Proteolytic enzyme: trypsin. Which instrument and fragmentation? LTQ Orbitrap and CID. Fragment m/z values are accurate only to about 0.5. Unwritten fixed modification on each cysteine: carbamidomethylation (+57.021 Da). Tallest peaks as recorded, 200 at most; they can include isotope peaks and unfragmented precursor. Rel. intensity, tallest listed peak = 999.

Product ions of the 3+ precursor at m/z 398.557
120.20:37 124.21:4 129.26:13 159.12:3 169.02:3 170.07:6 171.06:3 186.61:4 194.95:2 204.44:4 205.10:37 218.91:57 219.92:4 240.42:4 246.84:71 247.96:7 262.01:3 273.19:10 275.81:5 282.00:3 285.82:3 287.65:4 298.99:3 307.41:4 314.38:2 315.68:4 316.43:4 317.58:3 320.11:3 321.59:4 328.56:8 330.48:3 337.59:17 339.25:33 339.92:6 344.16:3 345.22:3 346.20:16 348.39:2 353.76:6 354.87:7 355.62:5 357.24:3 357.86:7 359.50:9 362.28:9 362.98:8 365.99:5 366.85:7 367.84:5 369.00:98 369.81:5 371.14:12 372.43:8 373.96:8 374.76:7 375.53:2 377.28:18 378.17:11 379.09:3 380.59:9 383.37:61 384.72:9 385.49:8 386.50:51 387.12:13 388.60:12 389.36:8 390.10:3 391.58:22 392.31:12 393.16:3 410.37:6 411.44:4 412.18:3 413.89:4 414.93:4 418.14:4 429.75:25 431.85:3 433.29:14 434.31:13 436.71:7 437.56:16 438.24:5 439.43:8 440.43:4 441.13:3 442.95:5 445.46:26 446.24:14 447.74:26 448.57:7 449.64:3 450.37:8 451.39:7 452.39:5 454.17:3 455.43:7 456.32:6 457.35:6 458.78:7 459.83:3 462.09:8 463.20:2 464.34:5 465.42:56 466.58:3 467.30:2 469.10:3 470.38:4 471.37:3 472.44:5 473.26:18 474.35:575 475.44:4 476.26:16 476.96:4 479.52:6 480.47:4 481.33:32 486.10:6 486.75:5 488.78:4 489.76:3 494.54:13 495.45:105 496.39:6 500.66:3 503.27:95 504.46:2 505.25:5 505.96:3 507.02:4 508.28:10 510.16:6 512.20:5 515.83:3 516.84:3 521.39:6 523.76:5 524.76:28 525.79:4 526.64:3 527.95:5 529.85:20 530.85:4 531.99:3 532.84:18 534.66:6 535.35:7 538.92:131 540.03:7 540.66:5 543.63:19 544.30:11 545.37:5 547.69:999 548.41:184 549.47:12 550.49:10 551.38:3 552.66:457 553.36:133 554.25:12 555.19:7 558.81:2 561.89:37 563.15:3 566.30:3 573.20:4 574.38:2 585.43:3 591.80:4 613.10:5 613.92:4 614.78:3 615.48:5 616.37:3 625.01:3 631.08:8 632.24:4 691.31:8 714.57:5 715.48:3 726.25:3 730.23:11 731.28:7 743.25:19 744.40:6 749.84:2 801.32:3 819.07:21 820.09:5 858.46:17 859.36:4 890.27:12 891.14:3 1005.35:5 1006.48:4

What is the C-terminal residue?
Alanine, A.

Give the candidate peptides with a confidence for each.
VFKSTQKAVDA (prob. 99%)

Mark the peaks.
503.27 y5
474.35 y9^2+
547.69 y10^2+
246.84 b2
445.46 b8^2+
495.45 b9^2+
552.66 b10^2+
369.00 b10^3+
218.91 a2
538.92 y10-H2O^2+ or y10-NH3^2+
504.46 y5 isotope